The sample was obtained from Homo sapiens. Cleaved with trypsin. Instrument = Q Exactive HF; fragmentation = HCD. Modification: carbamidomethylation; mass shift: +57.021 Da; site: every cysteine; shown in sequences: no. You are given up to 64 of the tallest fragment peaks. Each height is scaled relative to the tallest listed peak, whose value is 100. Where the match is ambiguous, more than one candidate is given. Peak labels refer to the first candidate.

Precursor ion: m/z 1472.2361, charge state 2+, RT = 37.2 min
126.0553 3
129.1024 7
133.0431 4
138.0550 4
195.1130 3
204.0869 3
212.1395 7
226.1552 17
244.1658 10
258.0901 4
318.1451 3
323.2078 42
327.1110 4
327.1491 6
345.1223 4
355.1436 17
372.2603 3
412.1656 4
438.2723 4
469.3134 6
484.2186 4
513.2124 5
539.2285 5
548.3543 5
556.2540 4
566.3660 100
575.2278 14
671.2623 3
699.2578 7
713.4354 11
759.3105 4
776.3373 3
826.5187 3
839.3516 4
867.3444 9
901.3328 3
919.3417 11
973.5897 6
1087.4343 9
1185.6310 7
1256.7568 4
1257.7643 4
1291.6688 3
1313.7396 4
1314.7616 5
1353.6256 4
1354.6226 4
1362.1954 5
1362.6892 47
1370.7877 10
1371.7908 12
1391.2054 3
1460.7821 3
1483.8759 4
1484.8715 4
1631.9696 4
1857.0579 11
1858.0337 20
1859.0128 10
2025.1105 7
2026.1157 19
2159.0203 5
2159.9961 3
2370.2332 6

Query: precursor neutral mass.
Multiplying (m/z − 1.00728) by 2 gives a neutral mass of 2942.458 Da.

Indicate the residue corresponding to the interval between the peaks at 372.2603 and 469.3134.
The gap amounts to 97.0531; the matching residue is proline (P) at residue mass 97.0528.

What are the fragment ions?
y2 +PK	244.1658
y3 +K	372.2603
y4 +P	469.3134
y5 +P	566.3660
y6 +F	713.4354
y7 +L	826.5187
y8 +F	973.5897
y11 +PSV	1256.7568
y13 +GG	1370.7877
y14 +L	1483.8759
y19	2025.1105
y25++	1362.1954
b3 +YGP	318.1451
b5 +PC	575.2278
b7 +PS	759.3105
b8 +C	919.3417
b10 +PA	1087.4343
y1-H2O	129.1024
y2-H2O	226.1552
b8-H2O	901.3328
internal-PPK	323.2078
internal-CPS-H2O	327.1110
internal-CPS	345.1223
internal-PPC	355.1436
internal-GPPC	412.1656
internal-PSCPA	513.2124
internal-PPCPS	539.2285
internal-PPCPSC	699.2578
immonium C(cam)	133.0431
y11 isotope	1257.7643
y13 isotope	1371.7908
y14 isotope	1484.8715

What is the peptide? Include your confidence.
YGPPCPSCPAPEFLGGPSVFLFPPKPK
Est. probability: 99%

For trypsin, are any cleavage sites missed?
No missed sites.

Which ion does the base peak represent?
m/z 566.3660 is due to y5, that is, the last 5 residues (PPKPK), charge 1+.

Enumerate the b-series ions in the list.
b3, b5, b7, b8 and b10.

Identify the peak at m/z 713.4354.
It is y6 at m/z 713.4354: the last 6 residues (FPPKPK), charge 1+.